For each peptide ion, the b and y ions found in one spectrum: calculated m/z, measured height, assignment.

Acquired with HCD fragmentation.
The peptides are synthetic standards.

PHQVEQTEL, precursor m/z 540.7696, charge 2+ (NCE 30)
BEGIN PEAKS
m=132.102 h=73.5 [y_1];
m=231.627 h=1.5 [b_4(2+)];
m=235.119 h=76.5 [b_2];
m=261.145 h=23.5 [y_2];
m=296.148 h=11.8 [b_5(2+)];
m=360.177 h=57.4 [b_6(2+)];
m=362.192 h=23.5 [y_3];
m=363.178 h=60.3 [b_3];
m=410.701 h=54.4 [b_7(2+)];
m=462.246 h=72.1 [b_4];
m=475.222 h=29.4 [b_8(2+)];
m=490.251 h=5.9 [y_4];
m=591.289 h=82.4 [b_5];
m=619.293 h=2.9 [y_5];
m=719.347 h=100.0 [b_6];
m=820.395 h=64.7 [b_7];
m=846.420 h=1.5 [y_7];
m=949.437 h=55.9 [b_8]
END PEAKS

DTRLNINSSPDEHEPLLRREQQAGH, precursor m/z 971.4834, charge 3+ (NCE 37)
BEGIN PEAKS
m=156.077 h=76.5 [y_1];
m=213.098 h=26.5 [y_2];
m=217.082 h=17.6 [b_2];
m=284.135 h=13.2 [y_3];
m=373.183 h=14.7 [b_3];
m=600.310 h=8.8 [b_5];
m=652.863 h=100.0 [y_11(2+)];
m=669.295 h=5.9 [y_6];
m=713.394 h=5.9 [b_6];
m=717.384 h=36.8 [y_12(2+)];
m=740.345 h=13.2 [b_13(2+)];
m=785.914 h=36.8 [y_13(2+)];
m=804.866 h=14.7 [b_14(2+)];
m=825.396 h=11.8 [y_7];
m=827.437 h=7.4 [b_7];
m=850.435 h=72.0 [y_14(2+)];
m=853.392 h=7.4 [b_15(2+)];
m=956.475 h=20.6 [y_16(2+)];
m=966.477 h=10.3 [b_17(2+)];
m=1001.501 h=16.2 [b_9];
m=1043.507 h=5.9 [y_18(2+)];
m=1098.554 h=25.0 [b_10];
m=1100.528 h=16.2 [y_19(2+)];
m=1157.070 h=11.8 [y_20(2+)];
m=1213.581 h=44.1 [b_11];
m=1214.092 h=13.2 [y_21(2+)];
m=1270.634 h=10.3 [y_22(2+)];
m=1342.623 h=13.2 [b_12]
END PEAKS

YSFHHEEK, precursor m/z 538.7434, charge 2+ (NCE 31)
BEGIN PEAKS
m=147.113 h=51.0 [y_1];
m=251.103 h=37.0 [b_2];
m=276.155 h=41.0 [y_2];
m=340.162 h=20.0 [y_5(2+)];
m=405.198 h=20.0 [y_3];
m=413.696 h=54.0 [y_6(2+)];
m=457.212 h=100.0 [y_7(2+)];
m=465.691 h=9.0 [b_7(2+)];
m=535.230 h=22.0 [b_4];
m=542.257 h=78.0 [y_4];
m=672.289 h=17.0 [b_5];
m=679.316 h=77.0 [y_5];
m=801.331 h=49.0 [b_6];
m=826.384 h=73.0 [y_6];
m=913.416 h=66.0 [y_7];
m=930.374 h=38.0 [b_7]
END PEAKS

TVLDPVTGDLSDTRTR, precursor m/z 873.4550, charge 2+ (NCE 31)
BEGIN PEAKS
m=175.119 h=2.0 [y_1];
m=201.123 h=6.0 [b_2];
m=533.315 h=10.0 [y_4];
m=561.281 h=2.0 [y_10(2+)];
m=659.341 h=100.0 [y_12(2+)];
m=716.855 h=3.0 [y_13(2+)];
m=773.397 h=2.0 [y_14(2+)];
m=848.458 h=5.0 [y_7];
m=898.452 h=2.0 [b_9];
m=1020.507 h=1.0 [y_9];
m=1317.676 h=2.0 [y_12]
END PEAKS

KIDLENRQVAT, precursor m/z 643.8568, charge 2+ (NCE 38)
BEGIN PEAKS
m=120.066 h=13.8 [y_1];
m=191.103 h=3.4 [y_2];
m=242.186 h=12.1 [b_2];
m=357.213 h=12.1 [b_3];
m=435.246 h=8.6 [b_7(2+)];
m=470.297 h=5.2 [b_4];
m=499.275 h=17.2 [b_8(2+)];
m=548.809 h=5.2 [b_9(2+)];
m=574.331 h=5.2 [y_5];
m=584.328 h=3.4 [b_10(2+)];
m=599.340 h=5.2 [b_5];
m=688.374 h=34.5 [y_6];
m=817.416 h=25.9 [y_7];
m=869.484 h=10.3 [b_7];
m=930.500 h=51.7 [y_8];
m=1045.527 h=100.0 [y_9];
m=1096.611 h=6.9 [b_9];
m=1158.611 h=41.4 [y_10]
END PEAKS

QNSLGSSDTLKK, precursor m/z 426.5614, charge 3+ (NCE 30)
BEGIN PEAKS
m=147.113 h=30.0 [y_1];
m=243.109 h=8.0 [b_2];
m=245.173 h=14.0 [y_4(2+)];
m=275.208 h=33.0 [y_2];
m=302.687 h=7.0 [y_5(2+)];
m=330.141 h=6.0 [b_3];
m=346.203 h=33.0 [y_6(2+)];
m=388.292 h=21.0 [y_3];
m=389.719 h=42.0 [y_7(2+)];
m=418.230 h=100.0 [y_8(2+)];
m=474.772 h=17.0 [y_9(2+)];
m=489.340 h=44.0 [y_4];
m=500.246 h=4.0 [b_5];
m=518.288 h=13.0 [y_10(2+)];
m=566.286 h=6.0 [b_11(2+)];
m=575.309 h=3.0 [y_11(2+)];
m=604.366 h=48.0 [y_5];
m=691.398 h=63.0 [y_6];
m=778.430 h=22.0 [y_7];
m=835.452 h=71.0 [y_8];
m=948.536 h=6.0 [y_9]
END PEAKS

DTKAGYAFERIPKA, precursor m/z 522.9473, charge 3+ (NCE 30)
BEGIN PEAKS
m=173.092 h=7.0 [b_3(2+)];
m=217.082 h=16.0 [b_2];
m=218.150 h=8.0 [y_2];
m=292.698 h=6.0 [y_5(2+)];
m=315.203 h=26.0 [y_3];
m=416.214 h=12.0 [b_4];
m=430.753 h=8.0 [y_7(2+)];
m=466.272 h=11.0 [y_8(2+)];
m=547.803 h=8.0 [y_9(2+)];
m=570.278 h=26.0 [b_10(2+)];
m=576.314 h=54.0 [y_10(2+)];
m=611.833 h=100.0 [y_11(2+)];
m=626.820 h=30.0 [b_11(2+)];
m=636.299 h=12.0 [b_6];
m=675.346 h=7.0 [b_12(2+)];
m=675.880 h=49.0 [y_12(2+)];
m=707.336 h=17.0 [b_7];
m=713.430 h=12.0 [y_6];
m=726.404 h=10.0 [y_13(2+)];
m=739.394 h=9.0 [b_13(2+)];
m=860.499 h=15.0 [y_7];
m=931.536 h=9.0 [y_8]
END PEAKS

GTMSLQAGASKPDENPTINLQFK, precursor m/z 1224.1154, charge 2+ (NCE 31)
BEGIN PEAKS
m=147.113 h=8.0 [y_1];
m=294.181 h=39.0 [y_2];
m=377.149 h=17.0 [b_4];
m=422.240 h=21.0 [y_3];
m=490.233 h=8.0 [b_5];
m=535.324 h=30.0 [y_4];
m=618.292 h=14.0 [b_6];
m=649.367 h=69.0 [y_5];
m=689.329 h=12.0 [b_7];
m=746.350 h=7.0 [b_8];
m=762.451 h=9.0 [y_6];
m=817.387 h=16.0 [b_9];
m=863.499 h=7.0 [y_7];
m=879.955 h=7.0 [y_16(2+)];
m=915.473 h=16.0 [y_17(2+)];
m=960.551 h=44.0 [y_8];
m=979.503 h=6.0 [y_18(2+)];
m=1013.499 h=16.0 [b_20(2+)];
m=1032.514 h=13.0 [b_11];
m=1074.594 h=17.0 [y_9];
m=1077.528 h=9.0 [b_21(2+)];
m=1079.561 h=13.0 [y_20(2+)];
m=1145.081 h=8.0 [y_21(2+)];
m=1203.637 h=24.0 [y_10];
m=1244.594 h=17.0 [b_13];
m=1373.637 h=9.0 [b_14];
m=1415.717 h=100.0 [y_12];
m=1487.679 h=22.0 [b_15];
m=1543.812 h=14.0 [y_13];
m=1630.844 h=20.0 [y_14];
m=1701.881 h=7.0 [y_15];
m=1758.902 h=25.0 [y_16];
m=1798.864 h=9.0 [b_18];
m=1829.939 h=14.0 [y_17]
END PEAKS

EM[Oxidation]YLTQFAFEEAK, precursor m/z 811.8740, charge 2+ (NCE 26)
BEGIN PEAKS
m=147.113 h=7.4 [y_1];
m=218.150 h=17.9 [y_2];
m=277.085 h=58.9 [b_2];
m=347.193 h=14.7 [y_3];
m=440.149 h=43.2 [b_3];
m=476.235 h=23.2 [y_4];
m=485.237 h=1.1 [y_8(2+)];
m=535.761 h=3.2 [y_9(2+)];
m=553.233 h=13.7 [b_4];
m=623.304 h=30.5 [y_5];
m=654.280 h=5.3 [b_5];
m=673.835 h=6.3 [y_11(2+)];
m=694.341 h=38.9 [y_6];
m=747.353 h=4.2 [y_12(2+)];
m=782.339 h=2.1 [b_6];
m=841.409 h=50.5 [y_7];
m=929.407 h=2.1 [b_7];
m=969.468 h=40.0 [y_8];
m=1000.444 h=3.2 [b_8];
m=1070.515 h=100.0 [y_9];
m=1183.599 h=26.3 [y_10];
m=1346.663 h=37.9 [y_11]
END PEAKS

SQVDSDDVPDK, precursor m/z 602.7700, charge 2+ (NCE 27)
BEGIN PEAKS
m=147.113 h=3.0 [y_1];
m=216.098 h=100.0 [b_2];
m=262.140 h=2.0 [y_2];
m=315.166 h=15.0 [b_3];
m=359.193 h=55.0 [y_3];
m=430.193 h=4.0 [b_4];
m=458.261 h=8.0 [y_4];
m=559.254 h=1.0 [y_10(2+)];
m=573.288 h=4.0 [y_5];
m=688.315 h=4.0 [y_6];
m=747.279 h=3.0 [b_7];
m=775.347 h=17.0 [y_7];
m=846.348 h=6.0 [b_8];
m=890.374 h=65.0 [y_8];
m=989.442 h=95.0 [y_9]
END PEAKS

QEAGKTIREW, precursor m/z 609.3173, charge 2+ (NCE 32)
BEGIN PEAKS
m=205.097 h=6.0 [y_1];
m=258.108 h=24.0 [b_2];
m=329.146 h=12.0 [b_3];
m=334.140 h=2.0 [y_2];
m=386.167 h=2.0 [b_4];
m=416.737 h=6.0 [y_6(2+)];
m=442.751 h=2.0 [b_8(2+)];
m=445.248 h=10.0 [y_7(2+)];
m=480.767 h=28.0 [y_8(2+)];
m=490.241 h=21.0 [y_3];
m=507.272 h=26.0 [b_9(2+)];
m=545.288 h=10.0 [y_9(2+)];
m=603.325 h=29.0 [y_4];
m=704.373 h=100.0 [y_5];
m=832.468 h=19.0 [y_6];
m=889.489 h=52.0 [y_7];
m=960.526 h=83.0 [y_8];
m=1013.537 h=1.0 [b_9];
m=1089.569 h=8.0 [y_9]
END PEAKS

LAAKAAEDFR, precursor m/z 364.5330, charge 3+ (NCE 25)
BEGIN PEAKS
m=175.119 h=6.0 [y_1];
m=185.128 h=13.0 [b_2];
m=322.187 h=76.0 [y_2];
m=418.717 h=38.0 [y_7(2+)];
m=437.214 h=12.0 [y_3];
m=454.235 h=36.0 [y_8(2+)];
m=489.754 h=78.0 [y_9(2+)];
m=526.335 h=1.0 [b_6];
m=566.257 h=12.0 [y_4];
m=637.294 h=41.0 [y_5];
m=708.331 h=100.0 [y_6];
m=836.426 h=11.0 [y_7]
END PEAKS